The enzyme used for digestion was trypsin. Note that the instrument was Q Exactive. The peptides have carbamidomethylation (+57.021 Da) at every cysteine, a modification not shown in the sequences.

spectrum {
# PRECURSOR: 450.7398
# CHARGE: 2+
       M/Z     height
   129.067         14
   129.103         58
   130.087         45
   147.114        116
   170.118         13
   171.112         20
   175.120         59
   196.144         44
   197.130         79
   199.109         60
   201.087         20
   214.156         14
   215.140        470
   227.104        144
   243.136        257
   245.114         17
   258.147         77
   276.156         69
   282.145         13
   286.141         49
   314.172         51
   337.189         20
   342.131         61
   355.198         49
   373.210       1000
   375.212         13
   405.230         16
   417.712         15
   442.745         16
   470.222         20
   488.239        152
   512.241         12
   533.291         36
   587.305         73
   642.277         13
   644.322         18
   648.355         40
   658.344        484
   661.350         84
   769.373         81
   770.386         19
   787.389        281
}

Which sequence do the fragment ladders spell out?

Precursor m/z 450.7398 at 2+ works out to 899.465 Da neutral mass.

With water plus a proton (19.018) as the starting point, the y ladder from the C-terminus reads:
y1 147.114: +128.096 = K
y2 276.156: +129.042 = E
y3 373.210: +97.054 = P
y4 488.239: +115.029 = D
y5 587.305: +99.066 = V
y6 658.344: +71.039 = A
y7 787.389: +129.045 = E
How far from the last y ion to MH+? 113.08 = L/I

The b ladder begins at 1.007 (a proton) and is read from the N-terminus:
b2 243.136: +242.129 = possibly E + L/I, or K + N
b3 314.172: +71.036 = A

The matched peptide is IEAVDPEK, calculated mass 899.460 Da. The ladders do not distinguish L from I.

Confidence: 99%
Peaks accounted for: 147.114: y1, 276.156: y2, 373.210: y3, 488.239: y4, 587.305: y5, 658.344: y6, 787.389: y7, 243.136: b2, 314.172: b3, 129.103: y1-H2O, 130.087: y1-NH3, 258.147: y2-H2O, 355.198: y3-H2O, 470.222: y4-H2O, 769.373: y7-H2O, 215.140: a2, 171.112: internal AV, 199.109: internal PE-CO, 201.087: internal EA, 227.104: internal PE, 286.141: internal AVD, 342.131: internal DPE